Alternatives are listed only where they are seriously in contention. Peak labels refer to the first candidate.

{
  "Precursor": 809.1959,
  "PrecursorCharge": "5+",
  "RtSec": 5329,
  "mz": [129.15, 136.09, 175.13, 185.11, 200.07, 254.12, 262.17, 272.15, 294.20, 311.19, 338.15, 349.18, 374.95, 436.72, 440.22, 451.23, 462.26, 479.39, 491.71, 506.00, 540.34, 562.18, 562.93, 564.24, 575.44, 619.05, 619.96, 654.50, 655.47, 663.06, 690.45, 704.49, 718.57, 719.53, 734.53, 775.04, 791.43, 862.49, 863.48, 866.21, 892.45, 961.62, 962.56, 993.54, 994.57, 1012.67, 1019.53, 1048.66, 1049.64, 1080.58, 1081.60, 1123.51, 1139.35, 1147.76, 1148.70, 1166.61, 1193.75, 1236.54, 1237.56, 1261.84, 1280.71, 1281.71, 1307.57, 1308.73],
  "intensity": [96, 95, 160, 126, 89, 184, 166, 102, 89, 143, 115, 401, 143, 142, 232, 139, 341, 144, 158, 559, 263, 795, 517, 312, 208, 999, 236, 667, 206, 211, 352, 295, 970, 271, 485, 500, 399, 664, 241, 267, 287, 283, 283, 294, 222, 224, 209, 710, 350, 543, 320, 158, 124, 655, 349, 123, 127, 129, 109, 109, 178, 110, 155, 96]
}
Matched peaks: 129.15 [a1]; 175.13 [y1]; 262.17 [y2]; 294.20 [b2]; 349.18 [y3]; 374.95 [b6²⁺]; 440.22 [b7²⁺]; 462.26 [y4]; 506.00 [b8²⁺]; 562.18 [b9²⁺]; 575.44 [y5]; 619.05 [b10²⁺]; 654.50 [b11²⁺]; 704.49 [y6]; 718.57 [b12²⁺]; 775.04 [b13²⁺]; 791.43 [y7]; 892.45 [y8]; 993.54 [y9]; 994.57 [y9+i]; 1080.58 [y10]; 1081.60 [y10+i]; 1123.51 [b9]; 1147.76 [y22²⁺]; 1193.75 [y11 or b22-H2O²⁺]; 1236.54 [b10]; 1237.56 [b10+i]; 1280.71 [y12]; 1281.71 [y12+i]; 1307.57 [b11]; 1308.73 [b11+i]
What it could be:
1) RHSHDDMMLLAQLSLPSSPSSLNEDSLSTTSELLSSR	confident
Mods: none | Formula: C167H277N49O63S2 | Theoretical neutral mass: 4040.9419 Da | Error: +0.3 ppm | Bond coverage: 21 of 36 | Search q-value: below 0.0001 | From protein: DENN domain-containing protein 2B (Dennd2b, Q924W7) | Order taken from the database: R1-H2, S3-D6, S14-L15, P16-D25, S26-L27

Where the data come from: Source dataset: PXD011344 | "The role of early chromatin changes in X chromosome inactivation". Material from Mus musculus was analysed. Conditions of this sample: strain: TX1072 female embryonic stem cell line or derived clone; material: embryonic stem cell nuclear extract; extract: anti-FLAG immunoprecipitation, on-bead digest. For digestion, trypsin was used. The fragmentation method was HCD, and the measurements were made on Orbitrap Fusion. Expect fragment mass errors of up to 0.5 m/z.